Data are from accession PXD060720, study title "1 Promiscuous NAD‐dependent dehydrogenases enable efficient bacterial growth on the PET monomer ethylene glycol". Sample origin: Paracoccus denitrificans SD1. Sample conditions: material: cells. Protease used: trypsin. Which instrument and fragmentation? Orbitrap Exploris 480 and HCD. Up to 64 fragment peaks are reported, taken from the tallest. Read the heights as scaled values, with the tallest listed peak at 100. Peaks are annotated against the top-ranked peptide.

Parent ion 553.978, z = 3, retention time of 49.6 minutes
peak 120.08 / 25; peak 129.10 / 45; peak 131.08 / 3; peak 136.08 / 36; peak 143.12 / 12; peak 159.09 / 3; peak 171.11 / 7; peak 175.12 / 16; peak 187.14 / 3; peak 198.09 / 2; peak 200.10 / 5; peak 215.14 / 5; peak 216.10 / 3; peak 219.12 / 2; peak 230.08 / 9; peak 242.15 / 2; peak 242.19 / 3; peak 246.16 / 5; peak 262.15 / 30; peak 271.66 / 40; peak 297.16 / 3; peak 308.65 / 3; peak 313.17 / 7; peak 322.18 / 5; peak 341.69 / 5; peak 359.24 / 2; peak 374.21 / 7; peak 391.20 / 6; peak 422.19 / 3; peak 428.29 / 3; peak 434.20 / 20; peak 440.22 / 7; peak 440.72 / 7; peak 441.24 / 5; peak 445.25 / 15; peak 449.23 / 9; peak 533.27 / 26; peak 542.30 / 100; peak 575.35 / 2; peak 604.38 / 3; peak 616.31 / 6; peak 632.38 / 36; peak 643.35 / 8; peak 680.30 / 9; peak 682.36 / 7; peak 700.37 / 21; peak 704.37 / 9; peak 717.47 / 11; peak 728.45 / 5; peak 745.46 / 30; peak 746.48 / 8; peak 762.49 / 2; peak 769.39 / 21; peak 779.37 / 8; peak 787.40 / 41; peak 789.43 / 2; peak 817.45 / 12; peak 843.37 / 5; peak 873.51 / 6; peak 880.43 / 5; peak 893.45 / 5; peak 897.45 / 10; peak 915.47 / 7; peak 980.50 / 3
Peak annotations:
imm. F: 120.08
int. GI-CO: 143.12
int. GI: 171.11
y1: 175.12
int. QS-H2O: 198.09
int. AQ: 200.10
int. QS: 216.10
int. IQ: 242.15
b2: 242.19
y2: 246.16
y5²⁺: 271.66
int. PAQ: 297.16
y6-H2O²⁺: 313.17
y6²⁺: 322.18
y7-H2O²⁺: 341.69
y3: 374.21
int. SVFG: 391.20
b4: 428.29
y4: 445.25
y9-H2O²⁺: 449.23
y5: 542.30
b5: 575.35
a6: 604.38
b6: 632.38
y6: 643.35
y7-H2O: 682.36
y7: 700.37
a7: 717.47
b7: 745.46
y8-H2O: 769.39
y8: 787.40
b8: 873.51
y9-H2O: 897.45
y9: 915.47
Top candidate: KLSVFGIQSGTPAQAR (prob. 99%)
Calculated mass: 1658.9104 Da; Bond coverage: 13 of 15; Observed mass: 1658.912 Da; Stretches of unproven order: K1-L2, S3-V4
Likely also present: IKEEFGIYM[Oxidation]VGDSR, charge 3, m/z 553.94; its peaks: y2 262.15, y4 434.20, y5 533.27, y6 680.30, b7 817.45, y7 843.37